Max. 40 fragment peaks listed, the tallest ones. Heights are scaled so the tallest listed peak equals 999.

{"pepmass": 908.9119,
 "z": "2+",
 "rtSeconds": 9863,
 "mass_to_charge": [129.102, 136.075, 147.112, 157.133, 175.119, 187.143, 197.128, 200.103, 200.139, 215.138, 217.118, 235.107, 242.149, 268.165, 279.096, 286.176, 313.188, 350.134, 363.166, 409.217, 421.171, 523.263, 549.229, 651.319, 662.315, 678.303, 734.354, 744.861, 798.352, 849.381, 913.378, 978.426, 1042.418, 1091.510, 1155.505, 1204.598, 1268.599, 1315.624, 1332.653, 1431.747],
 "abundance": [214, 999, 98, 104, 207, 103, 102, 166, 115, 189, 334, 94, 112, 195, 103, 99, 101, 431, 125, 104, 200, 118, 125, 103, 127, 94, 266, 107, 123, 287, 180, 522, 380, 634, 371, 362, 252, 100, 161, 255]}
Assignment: ADYAQLLEDM(ox)QNSFR
ID confidence: 0.98
Chemical formula: C77H117N21O28S; Monoisotopic mass: 1815.8098 Da; Protein's organism: Danio rerio; Observed mass: 1815.809 Da; Order not shown by the fragments: A1-Y3, S13-F14
Assignments: 136.075 Y immonium | 175.119 y1 | 200.103 internal AQ | 235.107 internal YA | 242.149 internal QL | 279.096 internal DY | 313.188 internal AQL | 350.134 b3 | 363.166 internal YAQ | 409.217 y3 | 421.171 b4 | 523.263 y4 | 549.229 b5 | 651.319 y5 | 662.315 b6 | 734.354 y12(2+) | 798.352 y6 | 849.381 y7-CH4SO | 913.378 y7 | 978.426 y8-CH4SO | 1042.418 y8 | 1091.510 y9-CH4SO | 1155.505 y9 | 1204.598 y10-CH4SO | 1268.599 y10 | 1332.653 y11-CH4SO

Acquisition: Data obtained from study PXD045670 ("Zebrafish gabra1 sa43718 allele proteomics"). The sample was prepared from Danio rerio. The sample: material: whole brain homogenate. The proteins underwent trypsin digestion. Recorded on Q Exactive.